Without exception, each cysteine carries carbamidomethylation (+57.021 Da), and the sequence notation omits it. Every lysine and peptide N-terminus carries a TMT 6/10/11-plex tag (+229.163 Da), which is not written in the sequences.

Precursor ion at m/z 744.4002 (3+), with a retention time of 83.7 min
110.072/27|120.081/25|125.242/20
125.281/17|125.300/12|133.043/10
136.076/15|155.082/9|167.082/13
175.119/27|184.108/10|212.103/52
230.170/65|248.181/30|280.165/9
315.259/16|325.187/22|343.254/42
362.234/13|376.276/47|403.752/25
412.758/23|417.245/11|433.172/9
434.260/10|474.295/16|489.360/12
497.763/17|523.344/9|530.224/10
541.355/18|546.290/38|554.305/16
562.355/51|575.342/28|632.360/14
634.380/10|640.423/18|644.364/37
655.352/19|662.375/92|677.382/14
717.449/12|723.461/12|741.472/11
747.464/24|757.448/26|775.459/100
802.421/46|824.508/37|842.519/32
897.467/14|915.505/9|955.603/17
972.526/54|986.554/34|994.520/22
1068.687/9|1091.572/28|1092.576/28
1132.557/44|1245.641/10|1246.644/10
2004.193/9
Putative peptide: LMTSLPNLCGIFTHLER (high)
Modifications: only the fixed ones; Elemental formula: C96[13C]4H164N25[15N]O27S2; Monoisotopic mass: 2230.1805 Da; Mass error: -0.8 ppm; Cleavages seen: 14 of 16; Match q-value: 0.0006; Species: Gadus morhua; Precursor neutral mass: 2230.179 Da; Residues whose order the peaks leave open: P6-N7, L15-E16
Explained peaks: y1 at 175.119, y3 at 417.245, y4 at 554.305, y5 at 655.352, y6 at 802.421, y7 at 915.505, y8 at 972.526, y9 at 1132.557, y10 at 1245.641, b1 at 343.254, b2 at 474.295, b3 at 575.342, b4 at 662.375, b5 at 775.459, b7 at 986.554, b4-H2O at 644.364, b5-H2O at 757.448, a1 at 315.259, a4 at 634.380, a5 at 747.464, internal PN-CO at 184.108, internal PN at 212.103, internal LPN at 325.187, immonium H at 110.072, immonium F at 120.081, immonium C(cam) at 133.043, whole tag at 230.170, y10 13C at 1246.644

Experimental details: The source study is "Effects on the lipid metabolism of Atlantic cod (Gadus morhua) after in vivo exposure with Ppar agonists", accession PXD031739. Species sampled: Gadus morhua. The proteins were cleaved with trypsin. For these measurements the instrument was Q Exactive and fragmentation was done by HCD.